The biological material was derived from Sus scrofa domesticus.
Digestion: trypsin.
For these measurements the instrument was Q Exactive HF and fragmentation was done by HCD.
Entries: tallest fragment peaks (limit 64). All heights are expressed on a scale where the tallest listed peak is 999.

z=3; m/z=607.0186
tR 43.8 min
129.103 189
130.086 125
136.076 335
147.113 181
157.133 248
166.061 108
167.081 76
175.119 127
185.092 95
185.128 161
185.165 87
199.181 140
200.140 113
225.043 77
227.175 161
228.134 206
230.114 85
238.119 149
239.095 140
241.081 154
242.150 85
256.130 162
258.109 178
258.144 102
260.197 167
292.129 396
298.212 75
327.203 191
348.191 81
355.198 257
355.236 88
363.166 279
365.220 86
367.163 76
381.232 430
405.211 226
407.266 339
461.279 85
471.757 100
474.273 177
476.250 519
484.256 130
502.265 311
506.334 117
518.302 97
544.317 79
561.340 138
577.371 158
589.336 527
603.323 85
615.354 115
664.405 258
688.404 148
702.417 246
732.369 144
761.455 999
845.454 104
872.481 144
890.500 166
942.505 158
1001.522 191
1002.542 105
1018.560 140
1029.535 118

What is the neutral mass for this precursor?
The value is 1818.034 Da, the product of (m/z − 1.00728) and 3.

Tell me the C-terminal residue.
It is lysine (K).

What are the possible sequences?
- IAYQLLVQEPSAVFIK, 99%

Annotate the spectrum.
147.113 is y(1), 260.197 is y(2), 407.266 is y(3), 506.334 is y(4), 577.371 is y(5), 664.405 is y(6), 761.455 is y(7), 381.232 is y(7)^2+, 890.500 is y(8), 1018.560 is y(9), 185.128 is b(2), 348.191 is b(3), 476.250 is b(4), 589.336 is b(5), 702.417 is b(6), 129.103 is y(1)-18, 130.086 is y(1)-17, 872.481 is y(8)-18, 1001.522 is y(9)-17, 157.133 is a(2), 561.340 is a(5), 167.081 is int. PS-18, 185.092 is int. PS, 199.181 is int. LL-28, 200.140 is int. VQ-28, 227.175 is int. LL, 228.134 is int. VQ, 230.114 is int. QE-28, 238.119 is int. PSA-18, 242.150 is int. QL, 256.130 is int. PSA, 258.109 is int. QE, 258.144 is int. SAV, 292.129 is int. YQ, 355.198 is int. PSAV, 355.236 is int. QLL, 363.166 is int. AYQ, 405.211 is int. YQL, 502.265 is int. PSAVF, 615.354 is int. PSAVFI, 136.076 is immonium Y

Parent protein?
Obscurin (A0A480NF45), residues 348 to 363; number of other genes with the same peptide: 2.

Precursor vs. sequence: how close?
We calculate m/z 607.0170, so the error is +2.7 ppm.

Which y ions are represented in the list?
y1, y2, y3, y4, y5, y6, y7, y8 and y9.